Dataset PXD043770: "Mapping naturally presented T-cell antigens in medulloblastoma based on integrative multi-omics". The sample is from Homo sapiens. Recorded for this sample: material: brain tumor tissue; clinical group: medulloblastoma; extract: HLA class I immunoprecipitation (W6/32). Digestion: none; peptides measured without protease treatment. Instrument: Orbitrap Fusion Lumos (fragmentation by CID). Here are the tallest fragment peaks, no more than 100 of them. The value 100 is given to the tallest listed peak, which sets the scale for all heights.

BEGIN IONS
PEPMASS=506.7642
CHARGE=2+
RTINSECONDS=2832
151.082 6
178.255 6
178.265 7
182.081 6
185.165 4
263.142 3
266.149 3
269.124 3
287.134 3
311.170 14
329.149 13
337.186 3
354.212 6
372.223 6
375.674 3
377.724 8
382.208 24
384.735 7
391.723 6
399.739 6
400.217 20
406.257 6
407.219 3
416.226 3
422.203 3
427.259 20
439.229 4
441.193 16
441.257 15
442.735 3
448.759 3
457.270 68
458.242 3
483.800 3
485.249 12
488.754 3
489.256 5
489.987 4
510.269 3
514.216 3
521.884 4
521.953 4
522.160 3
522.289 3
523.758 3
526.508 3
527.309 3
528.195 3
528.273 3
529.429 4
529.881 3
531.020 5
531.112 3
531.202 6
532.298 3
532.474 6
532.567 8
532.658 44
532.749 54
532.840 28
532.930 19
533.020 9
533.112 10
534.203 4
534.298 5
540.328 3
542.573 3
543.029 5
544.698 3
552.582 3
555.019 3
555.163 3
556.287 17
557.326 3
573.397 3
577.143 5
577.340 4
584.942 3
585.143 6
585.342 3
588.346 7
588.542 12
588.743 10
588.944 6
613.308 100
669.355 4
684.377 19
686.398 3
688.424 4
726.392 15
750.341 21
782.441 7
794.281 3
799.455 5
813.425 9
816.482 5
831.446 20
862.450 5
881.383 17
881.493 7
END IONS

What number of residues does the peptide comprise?
Its length is 10 residues.

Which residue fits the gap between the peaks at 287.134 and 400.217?
A difference of 113.083 is observed; it matches leucine or isoleucine (L/I), residue mass 113.084.

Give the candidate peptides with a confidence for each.
AGASLGARFY
Estimated confidence: almost certain

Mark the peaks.
613.308 = y5 | 382.208 = b5-H2O | 400.217 = b5 | 831.446 = b9 | 684.377 = b8 | 556.287 = y4 | 726.392 = y6 | 329.149 = y2 | 485.249 = y3 | 813.425 = y7 | 182.081 = y1 | 372.223 = a5 | 439.229 = b6-H2O | 407.219 = y7++ | 269.124 = b4-H2O | 510.269 = b7-H2O | 528.273 = b7 | 442.735 = y8++ | 287.134 = b4 | 416.226 = b9++
Likely also present: VPQDTKLVL (2+), giving 573.397 = y5 | 669.355 = b6 | 688.424 = y6 | 782.441 = b7 | 816.482 = y7